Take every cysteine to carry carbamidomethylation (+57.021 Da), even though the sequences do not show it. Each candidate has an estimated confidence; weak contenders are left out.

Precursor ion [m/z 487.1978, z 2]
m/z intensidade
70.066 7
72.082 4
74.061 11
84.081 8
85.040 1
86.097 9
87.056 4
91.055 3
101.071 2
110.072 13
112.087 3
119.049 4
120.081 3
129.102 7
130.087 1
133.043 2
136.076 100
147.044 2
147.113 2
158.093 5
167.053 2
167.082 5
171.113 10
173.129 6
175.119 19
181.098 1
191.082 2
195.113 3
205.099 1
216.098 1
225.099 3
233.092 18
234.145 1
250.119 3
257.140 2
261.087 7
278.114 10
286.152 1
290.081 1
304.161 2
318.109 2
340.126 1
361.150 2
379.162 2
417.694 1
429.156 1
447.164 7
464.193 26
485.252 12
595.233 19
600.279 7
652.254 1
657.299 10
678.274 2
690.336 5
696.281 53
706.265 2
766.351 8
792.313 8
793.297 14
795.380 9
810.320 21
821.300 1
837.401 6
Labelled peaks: y1 = 175.12, y2 = 304.16, y3 = 464.19, y4 = 595.23, y5 = 696.28, y6 = 810.32, b2 = 278.11, b3 = 379.16, y1-17 = 158.09, y2-18 = 286.15, y3-17 = 447.16, y5-18 = 678.27, y6-18 = 792.31, y6-17 = 793.30, b2-17 = 261.09, b3-18 = 361.15, a2 = 250.12, int(NT) = 216.10, int(CE) = 290.08, T immonium = 74.06, N immonium = 87.06, R-17 immonium = 112.09, C(cam) immonium = 133.04, Y immonium = 136.08
Leading candidate: YNTMCER (confident, 99%)
Elemental formula: C38H60N12O14S2 | Calculated monoisotopic mass: 972.3793 Da | Protein match: Putative titin (G4V6G9) | Taxon: Schistosoma mansoni | Stretches of unproven order: none

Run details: The sample material stems from Schistosoma mansoni. Conditions of this sample: material: esophageal fragment; time: adult, 45 days after mouse infection. Digestion protease: trypsin.